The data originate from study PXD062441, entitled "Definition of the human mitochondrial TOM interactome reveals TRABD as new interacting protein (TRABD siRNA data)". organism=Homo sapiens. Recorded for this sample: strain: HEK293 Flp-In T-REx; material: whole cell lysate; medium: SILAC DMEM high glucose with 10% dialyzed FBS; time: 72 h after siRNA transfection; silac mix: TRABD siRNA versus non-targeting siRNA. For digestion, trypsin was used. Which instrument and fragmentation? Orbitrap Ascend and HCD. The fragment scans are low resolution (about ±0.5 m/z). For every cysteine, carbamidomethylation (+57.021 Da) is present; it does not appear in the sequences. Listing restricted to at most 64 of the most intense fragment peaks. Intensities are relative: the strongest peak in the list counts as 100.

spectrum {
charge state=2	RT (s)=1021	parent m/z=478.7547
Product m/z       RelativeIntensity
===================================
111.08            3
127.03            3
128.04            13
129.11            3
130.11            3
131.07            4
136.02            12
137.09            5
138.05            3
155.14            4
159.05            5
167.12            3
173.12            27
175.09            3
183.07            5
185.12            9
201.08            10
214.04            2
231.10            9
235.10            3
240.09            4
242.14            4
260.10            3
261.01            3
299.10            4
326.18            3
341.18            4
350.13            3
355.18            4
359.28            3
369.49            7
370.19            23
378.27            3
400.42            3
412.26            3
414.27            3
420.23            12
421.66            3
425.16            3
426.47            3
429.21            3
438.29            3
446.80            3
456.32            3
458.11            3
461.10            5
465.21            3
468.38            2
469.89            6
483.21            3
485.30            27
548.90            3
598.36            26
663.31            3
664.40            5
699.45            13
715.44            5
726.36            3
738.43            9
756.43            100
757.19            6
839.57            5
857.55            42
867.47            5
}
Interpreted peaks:
m/z 185.12: y1+
m/z 370.19: y3+
m/z 485.30: y4+
m/z 598.36: y5+
m/z 699.45: y6+
m/z 756.43: y7+
m/z 857.55: y8+
m/z 201.08: b2+
m/z 359.28: b4+
m/z 167.12: y1-H2O+
m/z 738.43: y7-H2O+
m/z 420.23: y8-H2O++
m/z 183.07: b2-H2O+
m/z 240.09: b3-H2O+
m/z 341.18: b4-H2O+
m/z 173.12: a2+
Ranked matches:
1) VTGTLDANR[Label:13C(6)15N(4)], 0.99
Theoretical neutral mass: 955.4962 Da; Precursor error: -1.4 ppm; Intensity explained: 62%; Bonds covered: 7 of 8; From protein: Fascin (FSCN1, Q16658); Position in protein: 400-408; Protein's organism: Homo sapiens; Observed mass: 955.495 Da; Residues whose order the peaks leave open: A7-N8